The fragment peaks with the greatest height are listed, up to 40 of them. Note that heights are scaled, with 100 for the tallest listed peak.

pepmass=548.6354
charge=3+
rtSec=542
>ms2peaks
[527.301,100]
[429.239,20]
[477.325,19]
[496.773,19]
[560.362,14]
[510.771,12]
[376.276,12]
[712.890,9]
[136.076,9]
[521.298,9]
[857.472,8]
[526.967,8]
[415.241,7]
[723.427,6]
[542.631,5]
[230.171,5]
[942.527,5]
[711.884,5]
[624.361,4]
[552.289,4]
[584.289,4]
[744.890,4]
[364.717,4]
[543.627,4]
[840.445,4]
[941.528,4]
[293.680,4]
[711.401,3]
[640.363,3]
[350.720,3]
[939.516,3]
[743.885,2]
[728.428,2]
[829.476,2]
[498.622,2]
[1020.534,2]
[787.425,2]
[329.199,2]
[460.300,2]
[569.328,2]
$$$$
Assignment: [TMT6plex]-RAEAAEYM[Oxidation]TK[TMT6plex] 99%
Elemental formula: C65[13C]8H120N16[15N]2O22S | Precursor neutral mass: 1642.884 Da
Labelled peaks: y1+ (376.276), y2+ (477.325), y3+ (624.361), y4+ (787.425), b3++ (293.680), b4++ (329.199), b5+ (728.428), b5++ (364.717), b6+ (857.472), b6++ (429.239), b7+ (1020.534), b7++ (510.771), b8++ (584.289), y2-NH3+ (460.300), y3-CH4SO+ (560.362), y4-CH4SO+ (723.427), b3-NH3+ (569.328), b4-NH3+ (640.363), b5-NH3+ (711.401), b6-NH3+ (840.445), a6+ (829.476), precursor-CH4SO+++ (527.301), precursor-H2O+++ (542.631), Imm-Y (136.076), tag ion (230.171)

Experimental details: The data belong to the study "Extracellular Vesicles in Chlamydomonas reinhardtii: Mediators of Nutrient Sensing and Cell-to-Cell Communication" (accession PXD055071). The sample is from Chlamydomonas reinhardtii. Recorded for this sample: material: extracellular vesicles from culture medium. The proteins had been digested by trypsin. Spectra were acquired by HCD fragmentation; the instrument was Orbitrap Fusion.